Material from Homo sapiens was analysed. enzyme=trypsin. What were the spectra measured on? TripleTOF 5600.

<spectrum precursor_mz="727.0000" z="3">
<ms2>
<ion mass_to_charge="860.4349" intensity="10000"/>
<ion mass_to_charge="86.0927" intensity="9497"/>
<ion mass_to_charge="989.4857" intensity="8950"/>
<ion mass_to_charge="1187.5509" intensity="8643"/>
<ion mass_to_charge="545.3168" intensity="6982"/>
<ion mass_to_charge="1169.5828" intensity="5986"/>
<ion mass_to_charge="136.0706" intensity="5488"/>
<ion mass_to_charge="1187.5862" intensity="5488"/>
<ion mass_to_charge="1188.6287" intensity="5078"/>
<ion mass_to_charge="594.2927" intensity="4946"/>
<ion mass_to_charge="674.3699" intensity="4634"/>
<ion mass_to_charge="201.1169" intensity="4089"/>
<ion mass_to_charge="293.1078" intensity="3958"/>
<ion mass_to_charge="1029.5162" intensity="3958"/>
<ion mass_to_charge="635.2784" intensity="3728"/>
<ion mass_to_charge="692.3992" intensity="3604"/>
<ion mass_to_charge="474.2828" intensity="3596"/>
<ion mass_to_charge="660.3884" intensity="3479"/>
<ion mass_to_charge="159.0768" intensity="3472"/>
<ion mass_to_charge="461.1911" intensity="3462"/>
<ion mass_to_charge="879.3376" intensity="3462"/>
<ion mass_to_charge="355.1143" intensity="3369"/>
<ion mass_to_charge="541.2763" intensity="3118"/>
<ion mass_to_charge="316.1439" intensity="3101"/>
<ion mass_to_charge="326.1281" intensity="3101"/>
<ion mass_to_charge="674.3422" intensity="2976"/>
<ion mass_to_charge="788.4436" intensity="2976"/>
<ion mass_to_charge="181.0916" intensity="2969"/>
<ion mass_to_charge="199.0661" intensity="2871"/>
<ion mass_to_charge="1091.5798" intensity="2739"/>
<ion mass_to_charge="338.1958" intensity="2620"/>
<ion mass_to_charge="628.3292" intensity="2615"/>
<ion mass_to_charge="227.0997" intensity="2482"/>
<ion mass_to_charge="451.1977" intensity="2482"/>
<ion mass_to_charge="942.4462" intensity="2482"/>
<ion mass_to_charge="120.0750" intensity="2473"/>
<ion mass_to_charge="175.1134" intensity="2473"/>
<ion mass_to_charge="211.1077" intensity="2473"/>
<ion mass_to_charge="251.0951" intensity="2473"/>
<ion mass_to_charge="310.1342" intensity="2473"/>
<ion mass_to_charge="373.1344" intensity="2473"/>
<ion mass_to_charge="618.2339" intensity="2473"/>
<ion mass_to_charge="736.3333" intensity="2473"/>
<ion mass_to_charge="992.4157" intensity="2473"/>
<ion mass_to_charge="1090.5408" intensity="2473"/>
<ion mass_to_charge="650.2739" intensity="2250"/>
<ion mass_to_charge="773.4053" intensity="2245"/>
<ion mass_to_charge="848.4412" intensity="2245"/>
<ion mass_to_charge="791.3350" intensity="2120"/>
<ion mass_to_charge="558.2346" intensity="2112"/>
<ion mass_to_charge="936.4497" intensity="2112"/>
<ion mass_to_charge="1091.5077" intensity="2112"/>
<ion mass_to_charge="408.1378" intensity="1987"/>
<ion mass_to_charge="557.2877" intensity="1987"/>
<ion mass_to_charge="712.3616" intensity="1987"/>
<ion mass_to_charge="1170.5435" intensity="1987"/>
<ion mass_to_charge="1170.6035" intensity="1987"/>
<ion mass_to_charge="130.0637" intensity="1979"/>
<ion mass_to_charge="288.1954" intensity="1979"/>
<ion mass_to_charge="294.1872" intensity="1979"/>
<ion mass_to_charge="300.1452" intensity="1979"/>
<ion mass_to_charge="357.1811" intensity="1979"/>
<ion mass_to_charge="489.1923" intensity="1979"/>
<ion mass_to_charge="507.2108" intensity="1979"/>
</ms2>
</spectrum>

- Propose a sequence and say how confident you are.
  EVDYEAGDIPTEWEAWIR, 99%

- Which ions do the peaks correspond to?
  211.11,b2-H2O
373.13,internal EAGD
408.14,internal DYE
474.28,y3
489.19,b4-H2O
507.21,b4
545.32,y4
594.29,y9 2+
618.23,b5-H2O
674.37,y5
860.43,y6
879.34,b8
989.49,y7
992.42,b9
1090.54,y8
1169.58,y9-H2O
1170.54,y9-NH3
1187.59,y9

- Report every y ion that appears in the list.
  y3, y4, y5, y6, y7, y8 and y9.

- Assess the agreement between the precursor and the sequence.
  theoretical_mz=727.0041; error=-5.7 ppm.

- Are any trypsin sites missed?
  Zero.

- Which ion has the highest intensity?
  m/z 860.4349 represents y6, namely the last 6 residues (WEAWIR), charge 1+.